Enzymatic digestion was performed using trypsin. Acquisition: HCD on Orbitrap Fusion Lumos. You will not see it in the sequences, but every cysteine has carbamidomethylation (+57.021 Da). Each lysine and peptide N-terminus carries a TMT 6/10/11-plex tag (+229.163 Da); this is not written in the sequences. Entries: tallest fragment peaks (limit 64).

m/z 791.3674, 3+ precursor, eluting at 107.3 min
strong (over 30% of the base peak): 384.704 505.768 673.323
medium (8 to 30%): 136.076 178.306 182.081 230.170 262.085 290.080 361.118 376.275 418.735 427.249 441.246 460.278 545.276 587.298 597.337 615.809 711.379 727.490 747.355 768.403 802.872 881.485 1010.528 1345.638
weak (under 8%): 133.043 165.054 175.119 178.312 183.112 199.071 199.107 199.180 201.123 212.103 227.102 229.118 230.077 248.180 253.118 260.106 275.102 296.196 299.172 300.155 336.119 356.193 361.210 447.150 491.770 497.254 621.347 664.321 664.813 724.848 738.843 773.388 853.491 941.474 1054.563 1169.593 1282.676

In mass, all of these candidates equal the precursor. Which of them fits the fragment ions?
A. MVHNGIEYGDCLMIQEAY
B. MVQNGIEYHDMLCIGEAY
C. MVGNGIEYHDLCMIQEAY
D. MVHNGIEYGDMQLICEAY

Answer D: MVHNGIEYGDMQLICEAY.

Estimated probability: 0.99
Matched peaks:
- 182.08: y1 +Y
- 253.12: y2 +A
- 361.21: b1 +M
- 460.28: b2 +V
- 597.34: b3 +H
- 299.17: b3^2
- 711.38: b4 +N
- 356.19: b4^2
- 768.40: b5 +G
- 384.70: b5^2
- 881.49: b6 +I
- 441.25: b6^2
- 1010.53: b7 +E
- 505.77: b7^2
- 587.30: b8^2 +Y
- 615.81: b9^2 +G
- 1345.64: b10 +D
- 673.32: b10^2
- 738.84: b11^2 +M
- 802.87: b12^2 +Q
- 497.25: b7-NH3^2
- 664.32: b10-H2O^2
- 664.81: b10-NH3^2
- 853.49: a6
- 260.11: internal MQ
- 262.09: internal CE-CO
- 290.08: internal CE
- 300.16: internal GIE
- 336.12: internal YGD
- 361.12: internal CEA
- 133.04: imm(C(cam))
- 136.08: imm(Y)
- 230.17: whole tag